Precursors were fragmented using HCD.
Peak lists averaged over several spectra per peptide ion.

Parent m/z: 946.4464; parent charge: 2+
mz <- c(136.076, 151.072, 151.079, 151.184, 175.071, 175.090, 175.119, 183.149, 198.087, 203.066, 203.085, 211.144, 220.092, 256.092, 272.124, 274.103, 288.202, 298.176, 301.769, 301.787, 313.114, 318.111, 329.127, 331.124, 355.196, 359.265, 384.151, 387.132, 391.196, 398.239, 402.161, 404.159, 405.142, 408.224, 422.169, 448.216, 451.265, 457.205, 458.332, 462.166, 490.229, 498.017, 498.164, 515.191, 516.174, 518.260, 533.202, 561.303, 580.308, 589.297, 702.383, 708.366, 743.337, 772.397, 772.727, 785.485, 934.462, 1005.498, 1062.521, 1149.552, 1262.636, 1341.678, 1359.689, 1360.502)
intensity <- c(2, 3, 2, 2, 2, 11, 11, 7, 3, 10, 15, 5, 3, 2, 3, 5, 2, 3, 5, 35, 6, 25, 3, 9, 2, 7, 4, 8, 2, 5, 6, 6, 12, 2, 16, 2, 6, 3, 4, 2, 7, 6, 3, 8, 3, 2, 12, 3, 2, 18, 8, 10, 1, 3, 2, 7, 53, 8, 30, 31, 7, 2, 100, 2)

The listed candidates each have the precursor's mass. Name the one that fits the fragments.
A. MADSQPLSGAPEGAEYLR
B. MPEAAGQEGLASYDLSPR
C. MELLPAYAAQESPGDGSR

Option A.

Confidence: firm, 99%
Identified fragments: 136.076 = imm Y | 175.071 = internal DS-CO | 175.090 = a2 | 175.119 = y1 | 183.149 = internal PL-CO | 203.066 = internal DS | 203.085 = b2 | 211.144 = internal PL | 256.092 = internal ADS-H2O | 274.103 = internal ADS | 288.202 = y2 | 298.176 = internal PLS | 313.114 = internal DSQ-H2O | 318.111 = b3 | 331.124 = internal DSQ | 355.196 = internal PLSG | 387.132 = b4-H2O | 402.161 = internal ADSQ | 405.142 = b4 | 451.265 = y3 | 515.191 = b5-H2O | 516.174 = b5-NH3 | 533.202 = b5 | 580.308 = y4 | 708.366 = y6 | 743.337 = b7 | 934.462 = y8 | 1005.498 = y9 | 1062.521 = y10 | 1149.552 = y11 | 1262.636 = y12 | 1341.678 = y13-H2O | 1359.689 = y13